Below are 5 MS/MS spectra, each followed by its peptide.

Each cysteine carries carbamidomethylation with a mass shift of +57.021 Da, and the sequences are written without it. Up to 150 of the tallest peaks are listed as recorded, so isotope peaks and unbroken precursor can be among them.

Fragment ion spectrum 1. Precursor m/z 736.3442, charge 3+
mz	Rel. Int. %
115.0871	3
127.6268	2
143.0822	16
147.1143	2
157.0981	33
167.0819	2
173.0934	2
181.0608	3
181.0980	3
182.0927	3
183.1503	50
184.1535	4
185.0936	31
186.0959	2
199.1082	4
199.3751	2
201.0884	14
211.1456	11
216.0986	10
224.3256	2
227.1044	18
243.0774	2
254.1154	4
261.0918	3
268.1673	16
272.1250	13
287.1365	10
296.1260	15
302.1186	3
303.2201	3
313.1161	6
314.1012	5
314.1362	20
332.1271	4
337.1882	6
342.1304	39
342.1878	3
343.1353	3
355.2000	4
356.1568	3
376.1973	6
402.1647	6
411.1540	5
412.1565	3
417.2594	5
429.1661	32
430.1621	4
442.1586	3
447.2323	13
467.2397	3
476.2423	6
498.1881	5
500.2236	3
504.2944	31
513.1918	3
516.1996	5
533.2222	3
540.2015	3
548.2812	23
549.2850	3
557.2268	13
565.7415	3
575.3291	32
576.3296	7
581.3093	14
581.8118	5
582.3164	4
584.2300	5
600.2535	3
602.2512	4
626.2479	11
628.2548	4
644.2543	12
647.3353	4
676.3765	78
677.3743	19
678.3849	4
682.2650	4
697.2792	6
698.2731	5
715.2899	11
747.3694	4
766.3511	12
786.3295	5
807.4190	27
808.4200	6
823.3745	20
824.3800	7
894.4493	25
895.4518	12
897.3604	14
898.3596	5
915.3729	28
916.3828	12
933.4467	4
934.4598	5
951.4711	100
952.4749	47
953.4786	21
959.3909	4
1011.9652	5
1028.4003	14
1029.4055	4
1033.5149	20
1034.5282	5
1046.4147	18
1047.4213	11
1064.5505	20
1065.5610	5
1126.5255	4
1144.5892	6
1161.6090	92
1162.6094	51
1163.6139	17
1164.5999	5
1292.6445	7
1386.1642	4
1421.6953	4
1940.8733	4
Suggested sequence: SPEDSQAAEMPIGSMTASNRK, probability 98%
Residues whose order the peaks leave open: S1-P2, N19-R20
Fragment assignments: y_1+ (147.1143), y_3+ (417.2594), y_4+ (504.2944), y_5+ (575.3291), y_6+ (676.3765), y_7+ (807.4190), y_8+ (894.4493), y_9+ (951.4711), y_9++ (476.2423), y_10+ (1064.5505), y_11+ (1161.6090), y_11++ (581.3093), y_12+ (1292.6445), y_13+ (1421.6953), y_19++ (1011.9652), b_2+ (185.0936), b_3+ (314.1362), b_4+ (429.1661), b_5+ (516.1996), b_6+ (644.2543), b_7+ (715.2899), b_8+ (786.3295), b_9+ (915.3729), b_10+ (1046.4147), y_9-H2O++ (467.2397), y_11-NH3+ (1144.5892), b_2-H2O+ (167.0819), b_3-H2O+ (296.1260), b_4-H2O+ (411.1540), b_5-H2O+ (498.1881), b_6-H2O+ (626.2479), b_7-H2O+ (697.2792), b_7-NH3+ (698.2731), b_9-H2O+ (897.3604), b_10-H2O+ (1028.4003), a_2+ (157.0981), internal AA-CO (115.0871), internal AA (143.0822), internal TA (173.0934), internal PI-CO (183.1503), internal PE-CO (199.1082), internal AE (201.0884), internal PI (211.1456), internal SQ (216.0986), internal PE (227.1044), internal AAE-H2O (254.1154), internal EM (261.0918), internal PIG (268.1673), internal AAE (272.1250), internal SQA (287.1365), internal AEM (332.1271), internal PED (342.1304), internal MPI (342.1878), internal PIGS (355.2000), internal DSQA (402.1647), internal PEDSQ (557.2268), internal PI-CO M+1 (184.1535), b_2+ M+1 (186.0959), internal PED M+1 (343.1353), b_4-H2O+ M+1 (412.1565), y_5+ M+1 (576.3296), y_11++ M+1 (581.8118), y_11++ M+2 (582.3164), y_6+ M+1 (677.3743), y_7+ M+1 (808.4200), y_8+ M+1 (895.4518), b_9-H2O+ M+1 (898.3596), b_9+ M+1 (916.3828), y_9+ M+1 (952.4749), y_9+ M+2 (953.4786), b_10-H2O+ M+1 (1029.4055), b_10+ M+1 (1047.4213), y_10+ M+1 (1065.5610), y_11+ M+1 (1162.6094), y_11+ M+2 (1163.6139)

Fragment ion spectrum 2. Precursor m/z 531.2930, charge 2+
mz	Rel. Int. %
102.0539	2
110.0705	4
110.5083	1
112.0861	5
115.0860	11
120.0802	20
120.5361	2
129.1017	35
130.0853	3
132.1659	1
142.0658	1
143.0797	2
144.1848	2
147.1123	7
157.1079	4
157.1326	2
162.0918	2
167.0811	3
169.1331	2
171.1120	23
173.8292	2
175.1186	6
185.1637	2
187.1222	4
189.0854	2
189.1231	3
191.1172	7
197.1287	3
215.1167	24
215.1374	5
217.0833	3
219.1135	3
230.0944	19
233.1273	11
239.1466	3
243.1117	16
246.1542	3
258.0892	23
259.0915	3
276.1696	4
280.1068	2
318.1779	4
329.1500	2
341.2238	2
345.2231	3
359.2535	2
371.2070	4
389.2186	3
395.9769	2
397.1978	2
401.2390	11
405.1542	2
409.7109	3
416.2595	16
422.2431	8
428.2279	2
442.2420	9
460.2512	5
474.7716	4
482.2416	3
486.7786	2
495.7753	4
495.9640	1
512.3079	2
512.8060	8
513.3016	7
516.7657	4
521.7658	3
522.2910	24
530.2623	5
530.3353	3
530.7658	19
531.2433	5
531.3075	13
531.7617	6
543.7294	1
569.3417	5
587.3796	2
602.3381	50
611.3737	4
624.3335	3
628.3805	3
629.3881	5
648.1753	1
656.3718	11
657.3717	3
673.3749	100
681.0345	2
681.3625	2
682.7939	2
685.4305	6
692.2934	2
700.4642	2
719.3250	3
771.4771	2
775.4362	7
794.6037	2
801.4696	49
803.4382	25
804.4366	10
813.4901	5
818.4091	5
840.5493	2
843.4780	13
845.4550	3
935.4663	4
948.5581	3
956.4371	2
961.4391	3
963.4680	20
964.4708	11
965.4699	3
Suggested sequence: [Acetyl]-AFKAWAVAR, probability 90%
Residues whose order the peaks leave open: none
Fragment assignments: y_1+ (175.1186), y_2+ (246.1542), y_3+ (345.2231), y_4+ (416.2595), y_5+ (602.3381), y_6+ (673.3749), y_7+ (801.4696), y_7++ (401.2390), y_8++ (474.7716), b_3+ (389.2186), b_4+ (460.2512), y_1-H2O+ (157.1079), b_2-H2O+ (243.1117), b_3-H2O+ (371.2070), b_4-H2O+ (442.2420), a_2+ (233.1273), p-H2O++ (522.2910), internal AV (171.1120), internal FK (276.1696), internal AWAV (428.2279), R-NH3 immonium (112.0861), F immonium (120.0802)

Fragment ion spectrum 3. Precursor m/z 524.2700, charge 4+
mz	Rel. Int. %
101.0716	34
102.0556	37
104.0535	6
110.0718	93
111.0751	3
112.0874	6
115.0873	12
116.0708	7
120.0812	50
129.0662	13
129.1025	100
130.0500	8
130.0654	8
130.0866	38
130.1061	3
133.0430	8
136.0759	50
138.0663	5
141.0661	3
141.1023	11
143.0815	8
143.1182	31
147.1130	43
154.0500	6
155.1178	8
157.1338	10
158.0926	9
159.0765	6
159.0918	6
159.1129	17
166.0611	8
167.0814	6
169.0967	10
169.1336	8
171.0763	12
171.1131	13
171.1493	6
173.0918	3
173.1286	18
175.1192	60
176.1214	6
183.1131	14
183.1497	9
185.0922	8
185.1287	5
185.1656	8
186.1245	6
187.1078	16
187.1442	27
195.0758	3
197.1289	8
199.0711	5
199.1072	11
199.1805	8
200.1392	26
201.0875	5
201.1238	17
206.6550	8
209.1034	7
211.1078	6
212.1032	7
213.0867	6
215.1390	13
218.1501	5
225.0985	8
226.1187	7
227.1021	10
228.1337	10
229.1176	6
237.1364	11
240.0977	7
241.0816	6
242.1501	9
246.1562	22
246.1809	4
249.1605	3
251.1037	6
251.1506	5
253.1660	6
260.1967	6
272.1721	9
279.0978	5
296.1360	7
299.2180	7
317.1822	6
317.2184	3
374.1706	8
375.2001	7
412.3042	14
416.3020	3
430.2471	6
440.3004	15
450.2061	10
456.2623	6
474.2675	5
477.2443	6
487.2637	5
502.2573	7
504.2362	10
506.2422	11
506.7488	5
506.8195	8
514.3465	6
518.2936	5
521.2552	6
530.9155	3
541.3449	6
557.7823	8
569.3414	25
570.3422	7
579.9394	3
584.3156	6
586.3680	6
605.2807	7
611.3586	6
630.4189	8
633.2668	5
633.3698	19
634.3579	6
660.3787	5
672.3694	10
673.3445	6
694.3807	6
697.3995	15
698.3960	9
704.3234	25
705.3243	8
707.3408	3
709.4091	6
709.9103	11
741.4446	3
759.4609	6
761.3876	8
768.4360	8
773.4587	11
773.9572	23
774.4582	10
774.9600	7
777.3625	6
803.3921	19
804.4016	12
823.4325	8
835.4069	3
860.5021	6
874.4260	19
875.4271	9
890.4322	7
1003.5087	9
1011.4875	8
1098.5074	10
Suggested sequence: LRGIEQAVQ[Deamidated]SHAVAEEEAR, probability 95%
Residues whose order the peaks leave open: L1-I4, V8-Q9, A14-E15
Fragment assignments: y_1+ (175.1192), y_2+ (246.1562), y_3+ (375.2001), y_4+ (504.2362), y_6+ (704.3234), y_7+ (803.3921), y_8+ (874.4260), y_9+ (1011.4875), y_9++ (506.2422), y_10+ (1098.5074), b_4+ (440.3004), b_5+ (569.3414), b_6+ (697.3995), b_7+ (768.4360), y_1-NH3+ (158.0926), y_11-H2O++ (605.2807), b_2-NH3+ (253.1660), a_3+ (299.2180), a_4+ (412.3042), a_5+ (541.3449), internal AVA (242.1501), internal SHA (296.1360), Q immonium (101.0716), E immonium (102.0556), H immonium (110.0718), R-NH3 immonium (112.0874), H immonium M+1 (111.0751), y_1+ M+1 (176.1214), y_9++ M+1 (506.7488), b_5+ M+1 (570.3422), y_6+ M+1 (705.3243), y_7+ M+1 (804.4016), y_8+ M+1 (875.4271)

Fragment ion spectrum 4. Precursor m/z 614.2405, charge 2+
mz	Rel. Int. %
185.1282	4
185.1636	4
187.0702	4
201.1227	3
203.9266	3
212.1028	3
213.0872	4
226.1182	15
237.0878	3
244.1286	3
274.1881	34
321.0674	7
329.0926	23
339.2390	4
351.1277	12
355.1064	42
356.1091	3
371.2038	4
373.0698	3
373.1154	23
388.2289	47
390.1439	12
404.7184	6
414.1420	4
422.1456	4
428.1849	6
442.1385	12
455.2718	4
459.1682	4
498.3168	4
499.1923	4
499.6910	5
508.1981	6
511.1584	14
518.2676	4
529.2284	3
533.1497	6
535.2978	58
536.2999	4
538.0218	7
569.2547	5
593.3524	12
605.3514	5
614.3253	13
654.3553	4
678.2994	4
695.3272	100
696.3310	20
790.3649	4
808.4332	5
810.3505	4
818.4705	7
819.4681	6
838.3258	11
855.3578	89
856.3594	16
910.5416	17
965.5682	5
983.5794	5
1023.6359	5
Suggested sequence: [Gln->pyro-Glu]-QTCCCFNVR, probability 99%
Residues whose order the peaks leave open: Q1-T2, V8-R9
Fragment assignments: y_2+ (274.1881), y_3+ (388.2289), y_4+ (535.2978), y_5+ (695.3272), y_6+ (855.3578), y_6++ (428.1849), y_7++ (508.1981), b_2+ (213.0872), b_3+ (373.1154), b_4+ (533.1497), y_3-NH3+ (371.2038), y_4-NH3+ (518.2676), y_5-NH3+ (678.2994), y_6-NH3+ (838.3258), y_7-NH3++ (499.6910), b_3-H2O+ (355.1064), internal CC (321.0674), internal CFN (422.1456), b_3-H2O+ M+1 (356.1091), y_4+ M+1 (536.2999), y_5+ M+1 (696.3310), y_6+ M+1 (856.3594)

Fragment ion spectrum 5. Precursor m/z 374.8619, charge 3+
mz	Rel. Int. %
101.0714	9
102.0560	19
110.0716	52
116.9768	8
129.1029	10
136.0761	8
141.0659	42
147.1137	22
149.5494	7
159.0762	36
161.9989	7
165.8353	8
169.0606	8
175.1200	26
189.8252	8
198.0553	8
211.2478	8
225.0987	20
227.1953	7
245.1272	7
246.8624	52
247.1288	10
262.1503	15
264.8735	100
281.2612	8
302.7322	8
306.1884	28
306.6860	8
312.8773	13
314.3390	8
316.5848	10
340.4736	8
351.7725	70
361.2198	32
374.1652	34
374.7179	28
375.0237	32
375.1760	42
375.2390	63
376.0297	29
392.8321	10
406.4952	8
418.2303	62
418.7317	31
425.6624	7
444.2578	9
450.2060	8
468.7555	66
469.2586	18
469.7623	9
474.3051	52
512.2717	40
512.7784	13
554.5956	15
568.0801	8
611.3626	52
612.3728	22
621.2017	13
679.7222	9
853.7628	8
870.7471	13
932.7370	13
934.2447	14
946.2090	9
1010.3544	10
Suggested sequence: [Acetyl]-GSTSHHLVSR, probability 90%
Residues whose order the peaks leave open: S4-H5
Fragment assignments: y_1+ (175.1200), y_2+ (262.1503), y_3+ (361.2198), y_4+ (474.3051), y_5+ (611.3626), y_5++ (306.1884), y_7++ (418.2303), y_8++ (468.7555), y_9++ (512.2717), y_2-NH3+ (245.1272), b_2-H2O+ (169.0606), a_2+ (159.0762), internal SH (225.0987), H immonium (110.0716), y_7++ M+1 (418.7317), y_8++ M+1 (469.2586), y_8++ M+2 (469.7623), y_9++ M+1 (512.7784)

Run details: Sample: Homo sapiens. Proteolysis was carried out with trypsin. Fragmentation method: HCD.